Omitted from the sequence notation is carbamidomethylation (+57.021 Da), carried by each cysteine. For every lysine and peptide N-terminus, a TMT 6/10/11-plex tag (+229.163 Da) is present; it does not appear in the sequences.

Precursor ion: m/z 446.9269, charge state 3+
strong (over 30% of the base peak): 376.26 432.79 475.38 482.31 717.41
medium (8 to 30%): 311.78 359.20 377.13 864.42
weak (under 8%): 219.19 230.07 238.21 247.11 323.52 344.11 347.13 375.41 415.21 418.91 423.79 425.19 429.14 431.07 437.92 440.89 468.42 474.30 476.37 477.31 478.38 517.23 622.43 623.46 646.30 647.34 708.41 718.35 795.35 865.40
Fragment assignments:
376.26 → y1 +K
475.38 → y2 +V
238.21 → y2++
622.43 → y3 +F
311.78 → y3++
646.30 → b4
717.41 → b5 +A
864.42 → b6 +F
432.79 → b6++
482.31 → b7++ +V
423.79 → b6-H2O++
359.20 → b5++ or y1-NH3
377.13 → y1 13C
623.46 → y3 13C
647.34 → b4 13C
718.35 → b5 13C
865.40 → b6 13C
Putative IDs: {"ASEEAFVK": 0.98}
Explained intensity: 91%
Bond coverage: 4 of 7
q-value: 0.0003
Species: Homo sapiens
Measured neutral mass: 1337.759 Da
Order taken from the database: A1-E4

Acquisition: The sample was obtained from Homo sapiens. Sample details: fraction: 18. The peptides result from digestion with trypsin. Spectra were acquired by CID fragmentation; the instrument was Orbitrap Fusion Lumos. MS2 resolution: low (0.5 m/z tolerance).